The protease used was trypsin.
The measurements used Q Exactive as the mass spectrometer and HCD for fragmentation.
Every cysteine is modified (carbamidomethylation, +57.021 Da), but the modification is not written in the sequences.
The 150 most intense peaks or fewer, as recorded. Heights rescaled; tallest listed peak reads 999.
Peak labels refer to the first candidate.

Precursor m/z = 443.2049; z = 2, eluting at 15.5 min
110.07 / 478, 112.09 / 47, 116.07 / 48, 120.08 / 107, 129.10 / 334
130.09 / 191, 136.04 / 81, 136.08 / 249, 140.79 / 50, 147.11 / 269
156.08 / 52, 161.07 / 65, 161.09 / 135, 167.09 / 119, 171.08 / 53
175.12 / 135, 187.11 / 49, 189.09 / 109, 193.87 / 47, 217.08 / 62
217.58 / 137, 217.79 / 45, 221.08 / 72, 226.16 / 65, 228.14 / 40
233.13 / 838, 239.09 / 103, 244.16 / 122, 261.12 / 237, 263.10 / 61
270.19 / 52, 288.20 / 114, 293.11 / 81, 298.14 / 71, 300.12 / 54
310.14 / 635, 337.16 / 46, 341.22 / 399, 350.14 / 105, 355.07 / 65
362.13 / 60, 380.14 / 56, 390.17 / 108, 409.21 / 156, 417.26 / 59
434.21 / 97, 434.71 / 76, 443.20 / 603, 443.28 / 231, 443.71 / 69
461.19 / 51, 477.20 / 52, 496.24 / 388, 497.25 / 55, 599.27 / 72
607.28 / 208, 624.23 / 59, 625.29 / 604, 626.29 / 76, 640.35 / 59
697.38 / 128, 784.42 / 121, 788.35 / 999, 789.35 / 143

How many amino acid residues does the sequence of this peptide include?
Residue count: 7.

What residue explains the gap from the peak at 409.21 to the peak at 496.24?
For a gap of 87.03, the match is serine (S), with residue mass 87.03.

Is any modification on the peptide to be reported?
Yes, list oxidation on M1 and dioxidation on M6.

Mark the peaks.
147.11: y(1)
310.14: y(2)
409.21: y(3)
496.24: y(4)
625.29: y(5)
261.12: b(2)
390.17: b(3)
477.20: b(4)
129.10: y(1)-H2O
130.09: y(1)-NH3
293.11: y(2)-NH3
607.28: y(5)-H2O
233.13: a(2)
187.11: internal-SV
189.09: internal-ES-CO
217.08: internal-ES
263.10: internal-VM[Dioxidation]
350.14: internal-SVM[Dioxidation]
497.25: y(4)+i
626.29: y(5)+i

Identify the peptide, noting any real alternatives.
- M[Oxidation]LESVM[Dioxidation]K, probable, 90%